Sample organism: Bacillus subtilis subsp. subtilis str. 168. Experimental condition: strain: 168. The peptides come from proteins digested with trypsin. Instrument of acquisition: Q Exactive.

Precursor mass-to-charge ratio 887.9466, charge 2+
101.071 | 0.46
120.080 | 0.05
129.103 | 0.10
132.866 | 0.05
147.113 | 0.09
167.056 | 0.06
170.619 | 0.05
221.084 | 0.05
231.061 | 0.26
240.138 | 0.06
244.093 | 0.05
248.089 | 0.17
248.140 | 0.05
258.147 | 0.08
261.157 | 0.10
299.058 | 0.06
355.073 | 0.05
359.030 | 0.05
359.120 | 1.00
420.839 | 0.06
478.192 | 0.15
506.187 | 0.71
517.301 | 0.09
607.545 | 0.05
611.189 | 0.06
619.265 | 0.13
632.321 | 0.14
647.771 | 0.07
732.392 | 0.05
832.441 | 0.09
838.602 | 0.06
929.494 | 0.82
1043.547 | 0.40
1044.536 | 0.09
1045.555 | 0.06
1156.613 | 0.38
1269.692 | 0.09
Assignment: DDQFIINPTVDQLEK (prob. 0.99)
Modifications: none | Chemical formula: C78H123N19O28 | Calculated mass: 1773.8785 Da | Mass error: +0.1 ppm | Matched intensity: 80% | Backbone bonds with an ion: 10 of 14 | Taxon: Bacillus subtilis | Precursor neutral mass: 1773.879 Da | Termini: one end was not made by the enzyme
Peaks accounted for: [(101.071, "imm(Q)"), (120.080, "imm(F)"), (129.103, "y1-H2O"), (147.113, "y1"), (231.061, "b2"), (244.093, "internal DQ"), (258.147, "y2-H2O"), (359.120, "b3"), (478.192, "a4"), (506.187, "b4"), (517.301, "y4"), (619.265, "b5"), (632.321, "y5"), (832.441, "y7"), (929.494, "y8"), (1043.547, "y9"), (1156.613, "y10"), (1269.692, "y11")]